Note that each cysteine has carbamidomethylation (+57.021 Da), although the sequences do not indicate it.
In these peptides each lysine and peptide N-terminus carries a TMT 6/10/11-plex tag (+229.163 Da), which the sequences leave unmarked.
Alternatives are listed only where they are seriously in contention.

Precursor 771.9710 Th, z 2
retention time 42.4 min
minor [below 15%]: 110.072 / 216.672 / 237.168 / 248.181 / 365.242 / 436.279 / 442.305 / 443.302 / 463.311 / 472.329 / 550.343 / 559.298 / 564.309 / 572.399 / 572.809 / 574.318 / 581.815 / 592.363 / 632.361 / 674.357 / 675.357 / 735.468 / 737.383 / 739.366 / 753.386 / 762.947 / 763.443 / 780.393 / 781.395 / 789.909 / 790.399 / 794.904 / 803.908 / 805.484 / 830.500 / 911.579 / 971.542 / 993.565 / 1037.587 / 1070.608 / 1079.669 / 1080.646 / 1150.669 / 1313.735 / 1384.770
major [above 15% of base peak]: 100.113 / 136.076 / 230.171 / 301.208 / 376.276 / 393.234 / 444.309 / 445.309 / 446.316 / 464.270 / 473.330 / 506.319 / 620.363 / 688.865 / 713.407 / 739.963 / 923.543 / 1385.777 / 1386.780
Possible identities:
* AYPAPLEVPK, very high, 99%
Modified residues: only the fixed ones; Molecular formula: C68[13C]8H121N13[15N]2O18; Share of listed intensity explained: 34%; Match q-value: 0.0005; Source protein: 26S proteasome non-ATPase regulatory subunit 1 (Psmd1, O88761); Protein's organism: Rattus norvegicus; Cleavage: one end was not made by the enzyme; Order taken from the database: P3-A4, P5-E7
Peak labels:
ion	m/z
y2	473.330
intact tag	230.171
b2	464.270
y1	376.276
imm. Y	136.076
b1	301.208
b4	632.361
y8	1079.669
y3	572.399
y6	911.579
b8	1070.608
b7	971.542
a2	436.279

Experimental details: The sample was sourced from Rattus norvegicus. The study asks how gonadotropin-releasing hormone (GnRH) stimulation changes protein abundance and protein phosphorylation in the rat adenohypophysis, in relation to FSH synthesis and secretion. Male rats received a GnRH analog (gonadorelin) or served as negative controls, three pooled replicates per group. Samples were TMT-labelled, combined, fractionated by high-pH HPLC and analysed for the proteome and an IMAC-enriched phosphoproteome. Sample details: material: adenohypophysis; multiplexed conditions: negative control and GnRH (gonadorelin) treated. Digestion protease: trypsin. Tandem mass spectra were obtained on Q Exactive HF by means of HCD fragmentation.